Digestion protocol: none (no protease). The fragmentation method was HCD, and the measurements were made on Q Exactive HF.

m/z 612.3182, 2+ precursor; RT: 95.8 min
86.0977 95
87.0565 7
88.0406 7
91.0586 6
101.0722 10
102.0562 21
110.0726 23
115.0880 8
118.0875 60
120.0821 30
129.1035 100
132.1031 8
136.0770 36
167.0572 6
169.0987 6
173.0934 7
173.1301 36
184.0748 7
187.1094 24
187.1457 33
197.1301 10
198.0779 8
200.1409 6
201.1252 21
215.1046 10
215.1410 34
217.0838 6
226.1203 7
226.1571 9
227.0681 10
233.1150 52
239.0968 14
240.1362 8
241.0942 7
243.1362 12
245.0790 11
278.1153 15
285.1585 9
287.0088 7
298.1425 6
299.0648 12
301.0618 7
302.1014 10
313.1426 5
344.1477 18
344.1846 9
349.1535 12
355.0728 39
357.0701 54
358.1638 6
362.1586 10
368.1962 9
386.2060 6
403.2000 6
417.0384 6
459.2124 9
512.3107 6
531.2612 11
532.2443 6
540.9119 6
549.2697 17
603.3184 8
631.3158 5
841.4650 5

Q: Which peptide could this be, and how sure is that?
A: SLYNAVTIEDV
How sure: 0.99
Alternative assignments: none

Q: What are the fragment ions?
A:
m/z 86.0977: L/I immonium
m/z 118.0875: y(1)
m/z 233.1150: y(2)
m/z 136.0770: Y immonium
m/z 173.1301: a(2)
m/z 201.1252: b(2)
m/z 102.0562: E immonium
m/z 344.1477: y(3)-H2O
m/z 549.2697: b(5)
m/z 349.1535: YNA internal
m/z 531.2612: b(5)-H2O
m/z 362.1586: y(3)
m/z 215.1046: y(2)-H2O
m/z 459.2124: TIED internal
m/z 344.1846: TIE internal
m/z 285.1585: NAV internal
m/z 87.0565: N immonium
m/z 88.0406: D immonium
m/z 532.2443: b(5)-NH3
m/z 386.2060: NAVT internal
m/z 358.1638: IED internal
m/z 631.3158: b(6)-NH3

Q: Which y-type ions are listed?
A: y1, y2 and y3.